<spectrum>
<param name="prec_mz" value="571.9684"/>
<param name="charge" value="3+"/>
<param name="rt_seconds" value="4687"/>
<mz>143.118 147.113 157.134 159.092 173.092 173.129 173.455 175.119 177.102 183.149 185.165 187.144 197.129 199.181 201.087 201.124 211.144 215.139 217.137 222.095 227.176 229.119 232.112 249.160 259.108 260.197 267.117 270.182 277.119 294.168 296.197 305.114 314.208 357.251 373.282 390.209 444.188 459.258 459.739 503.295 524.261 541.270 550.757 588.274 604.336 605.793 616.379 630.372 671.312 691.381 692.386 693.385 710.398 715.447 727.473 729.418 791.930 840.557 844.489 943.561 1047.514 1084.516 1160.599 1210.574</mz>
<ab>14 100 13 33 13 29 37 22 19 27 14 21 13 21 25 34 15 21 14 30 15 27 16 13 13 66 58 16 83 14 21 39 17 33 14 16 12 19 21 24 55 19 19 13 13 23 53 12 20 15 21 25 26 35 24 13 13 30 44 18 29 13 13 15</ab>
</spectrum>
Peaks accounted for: y1 +K = 147.113, y2 +I = 260.197, y3 +I = 373.282, y3++ = 187.144, y11++ = 710.398, y12++ +Y = 791.930, b4 = 588.274, b8 = 1084.516, b10++ +QE = 671.312, a2 = 267.117, internal WQE = 444.188, Imm-W = 159.092
Top hit: MYHRPNVWQEIIK (confidence 0.99)
Calculated monoisotopic mass: 1712.8821 Da
Precursor mass error: +0.8 ppm
Matched intensity: 24%
Probable co-eluting peptide: EAVEVLLQSR (2+, m/z 572.32): y1 = 175.119, b2 = 201.087, y3 = 390.209, y4 = 503.295, y5 = 616.379, y6 = 715.447, y7 = 844.489, y8 = 943.561

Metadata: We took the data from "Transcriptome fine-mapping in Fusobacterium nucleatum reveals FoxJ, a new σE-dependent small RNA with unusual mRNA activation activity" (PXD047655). The sample was prepared from Fusobacterium nucleatum subsp. nucleatum ATCC 23726. Conditions of this sample: strain: ATCC 23726; material: cells; genome: NZ_CP028109.1. Cleavage enzyme: trypsin. Data were collected with HCD fragmentation on Orbitrap Fusion.